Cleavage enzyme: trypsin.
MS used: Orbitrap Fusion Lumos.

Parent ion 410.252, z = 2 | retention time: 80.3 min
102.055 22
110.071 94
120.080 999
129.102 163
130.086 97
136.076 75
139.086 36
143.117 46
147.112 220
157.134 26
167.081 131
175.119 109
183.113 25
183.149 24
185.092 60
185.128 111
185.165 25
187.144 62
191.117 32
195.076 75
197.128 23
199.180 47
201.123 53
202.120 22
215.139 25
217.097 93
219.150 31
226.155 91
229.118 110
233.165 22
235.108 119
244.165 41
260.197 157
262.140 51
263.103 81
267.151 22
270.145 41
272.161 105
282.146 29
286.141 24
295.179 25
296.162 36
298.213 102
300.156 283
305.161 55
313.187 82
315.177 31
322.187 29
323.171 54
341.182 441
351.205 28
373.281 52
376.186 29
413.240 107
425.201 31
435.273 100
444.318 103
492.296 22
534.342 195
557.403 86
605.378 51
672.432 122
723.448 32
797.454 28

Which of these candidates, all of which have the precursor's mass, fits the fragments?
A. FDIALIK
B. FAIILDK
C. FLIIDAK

Answer: A, FDIALIK. Matches (b and y ions) = 8 for A, 3 for B and 2 for C.

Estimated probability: 99%
Fragment ions:
| m/z | ion |
|---|---|
| 120.080 | imm F |
| 129.102 | y1-18 |
| 130.086 | y1-17 |
| 147.112 | y1 |
| 235.108 | a2 |
| 260.197 | y2 |
| 263.103 | b2 |
| 298.213 | int. IAL |
| 300.156 | int. DIA |
| 373.281 | y3 |
| 376.186 | b3 |
| 413.240 | int. DIAL |
| 444.318 | y4 |
| 557.403 | y5 |
| 672.432 | y6 |